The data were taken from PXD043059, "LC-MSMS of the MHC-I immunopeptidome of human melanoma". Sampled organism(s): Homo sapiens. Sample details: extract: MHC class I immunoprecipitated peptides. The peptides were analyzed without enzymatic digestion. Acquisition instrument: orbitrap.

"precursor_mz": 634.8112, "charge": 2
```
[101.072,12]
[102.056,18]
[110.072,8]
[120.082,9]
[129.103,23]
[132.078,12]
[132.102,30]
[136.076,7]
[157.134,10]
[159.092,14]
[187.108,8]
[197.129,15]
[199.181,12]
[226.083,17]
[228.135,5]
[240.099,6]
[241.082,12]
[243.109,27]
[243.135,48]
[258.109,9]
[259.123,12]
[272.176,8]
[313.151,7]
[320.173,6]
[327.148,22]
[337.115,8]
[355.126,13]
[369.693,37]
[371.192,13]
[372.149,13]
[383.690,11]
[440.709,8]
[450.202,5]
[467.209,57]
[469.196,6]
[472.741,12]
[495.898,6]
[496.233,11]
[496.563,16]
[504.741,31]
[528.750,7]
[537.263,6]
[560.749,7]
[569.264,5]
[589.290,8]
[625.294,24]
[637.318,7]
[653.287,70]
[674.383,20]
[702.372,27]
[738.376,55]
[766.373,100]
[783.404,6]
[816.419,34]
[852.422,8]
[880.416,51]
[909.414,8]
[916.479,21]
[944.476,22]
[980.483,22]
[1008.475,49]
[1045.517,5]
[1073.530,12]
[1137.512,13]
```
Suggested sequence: RYM(ox)WINQEL
Match probability: 99%
Modified residues: oxidation on M3
Molecular formula: C57H85N15O16S
Calculated mass: 1267.6019 Da
Precursor mass error: +4.7 ppm
Matched intensity: 70%
Backbone bonds with an ion: 7 of 8
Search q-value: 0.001
Protein match: Kinesin-like protein KIF7 (KIF7, Q2M1P5)
Ion assignments: [(132.102, "y1"), (320.173, "b2"), (467.209, "b3"), (653.287, "b4"), (327.148, "b4(2+)"), (766.373, "b5"), (383.690, "b5(2+)"), (880.416, "b6"), (440.709, "b6(2+)"), (1008.475, "b7"), (504.741, "b7(2+)"), (1137.512, "b8"), (569.264, "b8(2+)"), (243.135, "y2-H2O"), (371.192, "y3-H2O"), (589.290, "b4-CH4SO"), (702.372, "b5-CH4SO"), (816.419, "b6-CH4SO"), (944.476, "b7-CH4SO"), (496.233, "b7-NH3(2+)"), (560.749, "b8-NH3(2+)"), (625.294, "a4"), (738.376, "a5"), (852.422, "a6"), (980.483, "a7"), (228.135, "IN internal"), (240.099, "QE-H2O internal"), (243.109, "NQ internal"), (258.109, "QE internal"), (101.072, "imm. Q"), (102.056, "imm. E"), (136.076, "imm. Y"), (159.092, "imm. W")]